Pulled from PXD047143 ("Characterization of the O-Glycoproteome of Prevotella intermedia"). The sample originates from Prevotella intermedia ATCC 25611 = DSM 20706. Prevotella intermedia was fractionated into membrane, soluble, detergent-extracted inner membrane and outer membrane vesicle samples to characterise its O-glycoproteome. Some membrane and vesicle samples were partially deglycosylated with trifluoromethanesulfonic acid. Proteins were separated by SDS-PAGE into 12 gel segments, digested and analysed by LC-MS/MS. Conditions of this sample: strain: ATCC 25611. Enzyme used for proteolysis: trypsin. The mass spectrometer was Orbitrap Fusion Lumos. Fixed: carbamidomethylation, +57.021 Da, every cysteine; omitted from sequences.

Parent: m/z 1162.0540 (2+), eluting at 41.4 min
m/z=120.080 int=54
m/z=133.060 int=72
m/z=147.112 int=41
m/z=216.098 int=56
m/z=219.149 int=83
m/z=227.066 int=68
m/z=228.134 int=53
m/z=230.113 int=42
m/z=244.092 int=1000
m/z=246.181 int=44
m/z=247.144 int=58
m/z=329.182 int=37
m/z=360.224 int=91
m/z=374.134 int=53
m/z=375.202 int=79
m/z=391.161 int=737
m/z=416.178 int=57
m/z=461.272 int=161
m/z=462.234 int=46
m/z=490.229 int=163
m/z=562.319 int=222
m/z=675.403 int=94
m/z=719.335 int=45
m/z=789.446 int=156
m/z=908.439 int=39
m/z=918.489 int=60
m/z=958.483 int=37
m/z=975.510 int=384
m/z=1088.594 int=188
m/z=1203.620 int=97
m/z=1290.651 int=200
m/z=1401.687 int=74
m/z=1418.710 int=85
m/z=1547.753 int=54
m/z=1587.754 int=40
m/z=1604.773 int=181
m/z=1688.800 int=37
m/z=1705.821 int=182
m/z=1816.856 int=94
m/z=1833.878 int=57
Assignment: DQFVQTGEQSDIGENLTTNVK (0.99)
PTMs: none
Mass error: -1.8 ppm
Bond coverage: 19 of 20
Residues whose order the peaks leave open: D1-Q2
Peaks accounted for: 147.11 (y1) | 246.18 (y2) | 360.22 (y3) | 461.27 (y4) | 562.32 (y5) | 675.40 (y6) | 789.45 (y7) | 918.49 (y8) | 975.51 (y9) | 1088.59 (y10) | 1203.62 (y11) | 1290.65 (y12) | 1418.71 (y13) | 1547.75 (y14) | 1604.77 (y15) | 1705.82 (y16) | 1833.88 (y17) | 244.09 (b2) | 391.16 (b3) | 490.23 (b4) | 719.34 (b6) | 958.48 (y9-NH3) | 1401.69 (y13-NH3) | 1587.75 (y15-NH3) | 1688.80 (y16-NH3) | 1816.86 (y17-NH3) | 908.44 (y17-H2O++) | 227.07 (b2-NH3) | 374.13 (b3-NH3) | 216.10 (a2) | 462.23 (a4) | 219.15 (int(FV-CO)) | 228.13 (int(VQ)) | 230.11 (int(QT)) | 247.14 (int(FV)) | 329.18 (int(VQT)) | 375.20 (int(QFV)) | 416.18 (int(QTGE)) | 120.08 (immonium F)